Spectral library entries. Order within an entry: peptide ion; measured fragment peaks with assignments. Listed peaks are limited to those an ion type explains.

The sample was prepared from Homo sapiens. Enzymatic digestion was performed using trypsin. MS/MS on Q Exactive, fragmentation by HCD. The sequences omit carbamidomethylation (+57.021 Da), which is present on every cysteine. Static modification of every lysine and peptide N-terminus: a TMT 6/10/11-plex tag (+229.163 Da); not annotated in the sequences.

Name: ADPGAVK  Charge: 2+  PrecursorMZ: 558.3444
(416.234 100) (b2)
(700.455 89) (y5)
(230.170 57) (intact tag)
(376.276 41) (y1)
(475.344 18) (y2)
(301.207 15) (b1)
(641.344 11) (b5)
(273.212 11) (a1)
(570.309 7) (b4)
(815.479 6) (y6)
(603.402 6) (y4)
(740.416 6) (b6)
(613.350 5) (a5)
(226.119 5) (int PGA)
(546.382 4) (y3)
(155.081 3) (int PG)
Match confidence: almost certain

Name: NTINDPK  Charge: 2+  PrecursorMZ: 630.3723
(473.328 100) (y2)
(787.414 51) (b5)
(230.170 37) (intact tag)
(445.261 15) (b2)
(376.276 11) (y1)
(344.213 11) (b1)
(672.386 7) (b4)
(417.265 6) (a2)
(558.345 5) (b3)
(702.397 5) (y4)
(316.219 4) (a1)
(621.860 4) (prec-NH3++)
(770.389 2) (b5-NH3)
(588.355 2) (y3)
(530.348 1) (a3)
(916.531 1) (y6)
Match confidence: almost certain